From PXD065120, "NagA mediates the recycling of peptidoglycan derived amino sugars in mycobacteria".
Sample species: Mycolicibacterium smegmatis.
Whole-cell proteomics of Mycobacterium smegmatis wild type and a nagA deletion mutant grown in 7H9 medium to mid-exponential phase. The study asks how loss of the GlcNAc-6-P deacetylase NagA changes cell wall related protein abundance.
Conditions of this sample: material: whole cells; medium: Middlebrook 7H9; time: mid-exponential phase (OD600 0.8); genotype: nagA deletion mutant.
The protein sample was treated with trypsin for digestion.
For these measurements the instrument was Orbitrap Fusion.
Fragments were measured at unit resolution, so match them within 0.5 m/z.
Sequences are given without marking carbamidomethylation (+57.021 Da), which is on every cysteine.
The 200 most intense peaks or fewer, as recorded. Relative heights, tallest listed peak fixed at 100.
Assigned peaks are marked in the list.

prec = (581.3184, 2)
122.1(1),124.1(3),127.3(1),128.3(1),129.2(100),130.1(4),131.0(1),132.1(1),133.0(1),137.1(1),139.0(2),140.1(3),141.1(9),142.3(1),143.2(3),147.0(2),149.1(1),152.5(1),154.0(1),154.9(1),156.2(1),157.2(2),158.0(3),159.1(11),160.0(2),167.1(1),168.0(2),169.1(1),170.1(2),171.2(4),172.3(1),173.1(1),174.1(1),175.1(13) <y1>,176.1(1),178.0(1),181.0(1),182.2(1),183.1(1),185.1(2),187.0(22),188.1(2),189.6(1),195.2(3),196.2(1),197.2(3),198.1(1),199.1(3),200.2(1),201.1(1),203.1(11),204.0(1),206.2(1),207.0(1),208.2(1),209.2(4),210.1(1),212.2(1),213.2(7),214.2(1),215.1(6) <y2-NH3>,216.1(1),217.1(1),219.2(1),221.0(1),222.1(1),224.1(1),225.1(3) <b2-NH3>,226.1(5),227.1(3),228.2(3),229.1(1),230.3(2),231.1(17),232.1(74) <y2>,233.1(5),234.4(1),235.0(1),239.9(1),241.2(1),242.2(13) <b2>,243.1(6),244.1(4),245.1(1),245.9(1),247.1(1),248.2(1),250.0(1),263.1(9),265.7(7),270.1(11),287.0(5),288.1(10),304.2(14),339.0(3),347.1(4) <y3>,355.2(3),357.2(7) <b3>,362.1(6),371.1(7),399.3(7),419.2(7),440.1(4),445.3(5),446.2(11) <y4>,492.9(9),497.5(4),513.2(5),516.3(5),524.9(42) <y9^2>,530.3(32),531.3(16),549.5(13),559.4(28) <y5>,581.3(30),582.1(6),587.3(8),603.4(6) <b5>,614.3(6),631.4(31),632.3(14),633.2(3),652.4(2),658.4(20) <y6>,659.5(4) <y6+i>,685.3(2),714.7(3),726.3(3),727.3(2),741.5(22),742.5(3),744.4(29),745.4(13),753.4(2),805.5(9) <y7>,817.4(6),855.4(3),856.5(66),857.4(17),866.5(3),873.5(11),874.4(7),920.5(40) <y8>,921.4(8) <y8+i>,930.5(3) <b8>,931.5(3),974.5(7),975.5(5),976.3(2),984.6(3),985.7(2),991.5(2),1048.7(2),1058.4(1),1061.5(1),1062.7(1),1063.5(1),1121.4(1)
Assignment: IKDM[Oxidation]VIVDGR, 99%
Modifications: oxidation on M4; Molecular formula: C49H88N14O16S; Calculated mass: 1160.6223 Da; Mass error: -0.1 ppm; Intensity explained: 27%; Bond coverage: 9 of 9; Measured neutral mass: 1160.622 Da; Stretches of unproven order: none